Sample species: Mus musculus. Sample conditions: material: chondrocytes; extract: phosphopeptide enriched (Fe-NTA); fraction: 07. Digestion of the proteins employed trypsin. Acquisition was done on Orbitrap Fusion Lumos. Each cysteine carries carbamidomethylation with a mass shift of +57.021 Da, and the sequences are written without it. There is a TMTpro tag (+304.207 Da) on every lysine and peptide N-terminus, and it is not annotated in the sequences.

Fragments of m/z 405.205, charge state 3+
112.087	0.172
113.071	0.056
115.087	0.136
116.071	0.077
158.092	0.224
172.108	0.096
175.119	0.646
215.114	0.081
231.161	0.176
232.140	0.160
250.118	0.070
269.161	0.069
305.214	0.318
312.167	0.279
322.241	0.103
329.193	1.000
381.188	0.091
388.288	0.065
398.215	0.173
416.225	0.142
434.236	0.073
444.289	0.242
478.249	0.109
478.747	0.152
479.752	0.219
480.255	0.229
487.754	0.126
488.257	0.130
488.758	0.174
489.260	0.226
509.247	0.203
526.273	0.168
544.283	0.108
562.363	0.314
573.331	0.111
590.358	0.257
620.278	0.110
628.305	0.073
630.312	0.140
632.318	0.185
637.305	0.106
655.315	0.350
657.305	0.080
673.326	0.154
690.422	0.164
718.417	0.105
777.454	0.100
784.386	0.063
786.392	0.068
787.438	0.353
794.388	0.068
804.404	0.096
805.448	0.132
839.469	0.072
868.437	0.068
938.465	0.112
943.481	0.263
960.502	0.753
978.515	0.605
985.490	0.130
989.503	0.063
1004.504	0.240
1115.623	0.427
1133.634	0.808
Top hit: REQS(+79.97)PGR
Probability correct: 0.99
Modifications: phosphorylation on S4; Explained intensity: 39%; Cleavages seen: 6 of 6; Protein: Calmodulin-regulated spectrin-associated protein 1 (Camsap1, A2AHC3); Protein positions: 855-861; Species: Mus musculus; Residues whose order the peaks leave open: none
Peaks accounted for: 112.087 immonium R-NH3, 158.092 y1-NH3, 175.119 y1, 215.114 y2-NH3, 231.161 b1++, 232.140 y2, 305.214 cleaved tag, 312.167 y3-NH3, 329.193 y3, 398.215 y4-H3PO4, 526.273 y5-H3PO4, 562.363 a2, 573.331 b2-NH3, 590.358 b2, 655.315 y6-H3PO4, 690.422 a3, 718.417 b3, 787.438 b4-H3PO4